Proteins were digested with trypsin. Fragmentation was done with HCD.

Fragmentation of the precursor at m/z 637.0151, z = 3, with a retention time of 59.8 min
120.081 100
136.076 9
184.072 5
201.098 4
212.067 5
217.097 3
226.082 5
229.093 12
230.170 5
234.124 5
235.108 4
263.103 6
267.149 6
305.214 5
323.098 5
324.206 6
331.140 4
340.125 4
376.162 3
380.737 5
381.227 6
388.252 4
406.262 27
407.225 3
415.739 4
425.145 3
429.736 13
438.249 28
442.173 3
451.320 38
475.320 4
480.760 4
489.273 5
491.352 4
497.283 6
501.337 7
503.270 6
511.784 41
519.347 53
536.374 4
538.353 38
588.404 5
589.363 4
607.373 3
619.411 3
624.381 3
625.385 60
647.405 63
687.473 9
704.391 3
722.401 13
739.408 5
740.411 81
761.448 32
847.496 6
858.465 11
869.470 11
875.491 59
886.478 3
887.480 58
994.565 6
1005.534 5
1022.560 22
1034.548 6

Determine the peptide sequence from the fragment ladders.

The precursor, m/z 637.0151 with charge state 3+, has neutral mass 1908.023 Da.

y ions in order from the C-terminus, measured from water plus a proton (19.018):
y1 451.320: +432.302 = K(+304.21)
y2 538.353: +87.033 = S
y3 625.385: +87.032 = S
y4 740.411: +115.026 = D
y5 887.480: +147.069 = F
y6 1034.548: +147.068 = F
Remaining mass between the last y ion and MH+: 874.48 = a gap that this step does not resolve

Series: b; read from: N-terminus; start: a proton (1.007):
b1 406.262: +405.255 = T with the terminal +304.21
b2 519.347: +113.085 = L/I
b3 647.405: +128.058 = Q
b4 761.448: +114.043 = N
b5 875.491: +114.043 = N
b6 1022.560: +147.069 = F

With a calculated mass of 1908.024 Da, (tmtpro)-TIQNNFFDSSK(tmtpro) is the matched peptide. Caveat: nothing in these steps tells L from I.

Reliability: 99%
Assignments:
imm F 120.081
int. NN-CO 201.098
int. NN 229.093
int. FD-CO 235.108
int. FD 263.103
cleaved tag 305.214
int. NNF 376.162
b(1) 406.262
y(1) 451.320
a(2) 491.352
b(2)-H2O 501.337
b(2) 519.347
y(2) 538.353
y(3)-H2O 607.373
a(3) 619.411
y(3) 625.385
b(3) 647.405
y(4)-H2O 722.401
y(4) 740.411
b(4) 761.448
a(5) 847.496
b(5)-NH3 858.465
y(5)-H2O 869.470
b(5) 875.491
y(5) 887.480
a(6) 994.565
b(6)-NH3 1005.534
b(6) 1022.560
y(6) 1034.548